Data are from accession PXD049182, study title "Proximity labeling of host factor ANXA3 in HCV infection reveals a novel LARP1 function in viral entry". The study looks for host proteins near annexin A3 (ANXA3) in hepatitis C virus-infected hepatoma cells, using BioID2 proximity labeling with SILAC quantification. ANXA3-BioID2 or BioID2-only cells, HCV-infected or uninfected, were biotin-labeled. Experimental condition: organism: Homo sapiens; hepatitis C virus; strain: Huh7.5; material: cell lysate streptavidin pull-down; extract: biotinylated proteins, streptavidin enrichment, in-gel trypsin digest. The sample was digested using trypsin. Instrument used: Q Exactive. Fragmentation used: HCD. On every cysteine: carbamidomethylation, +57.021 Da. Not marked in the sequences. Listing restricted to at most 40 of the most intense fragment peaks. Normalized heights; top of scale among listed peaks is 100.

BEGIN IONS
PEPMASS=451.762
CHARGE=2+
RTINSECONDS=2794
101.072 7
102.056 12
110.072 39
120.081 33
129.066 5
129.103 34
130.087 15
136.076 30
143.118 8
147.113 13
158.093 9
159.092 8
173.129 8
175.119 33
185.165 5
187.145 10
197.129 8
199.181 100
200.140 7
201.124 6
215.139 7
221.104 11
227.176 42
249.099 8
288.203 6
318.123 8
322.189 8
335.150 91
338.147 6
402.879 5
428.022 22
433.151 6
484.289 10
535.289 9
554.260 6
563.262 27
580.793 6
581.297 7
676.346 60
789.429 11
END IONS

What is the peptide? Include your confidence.
  LLLLDCR [0.99]

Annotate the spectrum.
ion	m/z
y1-NH3+	158.093
y1+	175.119
a2+	199.181
b2+	227.176
y2-NH3+	318.123
y2+	335.150
y3-NH3+	433.151
y4+	563.262
y5+	676.346
y6+	789.429